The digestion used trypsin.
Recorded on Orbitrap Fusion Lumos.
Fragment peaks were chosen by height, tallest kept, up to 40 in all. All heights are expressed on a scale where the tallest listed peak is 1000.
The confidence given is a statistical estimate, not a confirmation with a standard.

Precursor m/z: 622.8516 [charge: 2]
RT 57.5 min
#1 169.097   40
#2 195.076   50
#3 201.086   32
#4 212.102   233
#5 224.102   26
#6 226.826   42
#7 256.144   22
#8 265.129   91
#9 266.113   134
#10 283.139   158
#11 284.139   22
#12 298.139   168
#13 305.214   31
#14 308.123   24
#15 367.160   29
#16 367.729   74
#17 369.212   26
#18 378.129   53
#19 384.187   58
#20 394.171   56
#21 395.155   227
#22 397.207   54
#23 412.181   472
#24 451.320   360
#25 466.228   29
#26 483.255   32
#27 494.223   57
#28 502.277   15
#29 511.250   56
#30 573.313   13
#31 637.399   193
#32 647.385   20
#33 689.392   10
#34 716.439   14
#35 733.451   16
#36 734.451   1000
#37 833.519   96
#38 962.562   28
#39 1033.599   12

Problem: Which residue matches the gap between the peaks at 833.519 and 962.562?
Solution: That is a gap of 129.043, so it matches glutamate (E) (residue mass 129.043).

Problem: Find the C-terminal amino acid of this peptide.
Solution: Lysine [K].

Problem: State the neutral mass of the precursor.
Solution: The value is 1243.689 Da, the product of (m/z − 1.00728) and 2.

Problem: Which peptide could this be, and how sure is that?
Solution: NPAEVPWK[+304.2071] (firm)

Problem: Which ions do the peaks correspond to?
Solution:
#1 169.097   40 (int PA)
#2 195.076   50 (b2-17)
#3 201.086   32 (int AE)
#4 212.102   233 (b2)
#5 224.102   26 (?)
#6 226.826   42 (?)
#7 256.144   22 (int PW-28)
#8 265.129   91 (b3-18)
#9 266.113   134 (b3-17)
#10 283.139   158 (b3)
#11 284.139   22 (int PW)
#12 298.139   168 (int PAE)
#13 305.214   31 (whole tag)
#14 308.123   24 (?)
#15 367.160   29 (?)
#16 367.729   74 (?)
#17 369.212   26 (?)
#18 378.129   53 (?)
#19 384.187   58 (a4)
#20 394.171   56 (b4-18)
#21 395.155   227 (b4-17)
#22 397.207   54 (int PAEV)
#23 412.181   472 (b4)
#24 451.320   360 (y1)
#25 466.228   29 (?)
#26 483.255   32 (a5)
#27 494.223   57 (b5-17)
#28 502.277   15 (?)
#29 511.250   56 (b5)
#30 573.313   13 (?)
#31 637.399   193 (y2)
#32 647.385   20 (?)
#33 689.392   10 (?)
#34 716.439   14 (y3-18)
#35 733.451   16 (?)
#36 734.451   1000 (y3)
#37 833.519   96 (y4)
#38 962.562   28 (y5)
#39 1033.599   12 (y6)

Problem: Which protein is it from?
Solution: Glyceraldehyde-3-phosphate dehydrogenase (gapdh, Q6MP20), residues 78 to 85.